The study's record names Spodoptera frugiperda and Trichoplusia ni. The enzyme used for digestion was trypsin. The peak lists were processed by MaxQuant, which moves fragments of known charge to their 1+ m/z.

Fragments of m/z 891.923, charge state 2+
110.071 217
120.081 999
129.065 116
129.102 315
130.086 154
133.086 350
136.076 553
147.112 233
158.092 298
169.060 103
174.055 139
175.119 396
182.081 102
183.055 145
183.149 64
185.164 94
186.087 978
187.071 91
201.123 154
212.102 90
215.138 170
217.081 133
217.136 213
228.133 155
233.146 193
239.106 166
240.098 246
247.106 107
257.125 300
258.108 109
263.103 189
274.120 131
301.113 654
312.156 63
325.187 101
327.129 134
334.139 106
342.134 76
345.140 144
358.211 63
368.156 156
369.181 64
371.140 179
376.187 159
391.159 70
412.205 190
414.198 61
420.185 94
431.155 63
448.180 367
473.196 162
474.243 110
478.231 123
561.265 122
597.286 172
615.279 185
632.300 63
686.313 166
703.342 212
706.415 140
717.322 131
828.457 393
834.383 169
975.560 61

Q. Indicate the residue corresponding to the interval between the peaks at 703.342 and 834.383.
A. Gap of 131.041 observed, consistent with residue mass 131.040 for methionine (M).

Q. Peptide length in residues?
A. Length: 16 residues.

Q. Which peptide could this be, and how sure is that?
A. NADFIAAMLSEQQMLT
ID confidence: 99%

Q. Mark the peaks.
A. 120.08 (Imm-F), 186.09 (b2), 301.11 (b3), 448.18 (b4), 158.09 (a2), 703.34 (b7), 233.15 (y2), 615.28 (b6-NH3), 215.14 (y2-H2O), 834.38 (b8), 686.31 (b7-NH3), 473.20 (int(SEQQ)), 376.19 (int(DFI)), 345.14 (int(SEQ)), 327.13 (int(SEQ-H2O)), 274.12 (int(AAM)), 561.27 (b5), 474.24 (y4-H2O), 334.14 (int(ADF)), 169.06 (b2-NH3), 420.19 (a4), 431.16 (b4-NH3), 632.30 (b6)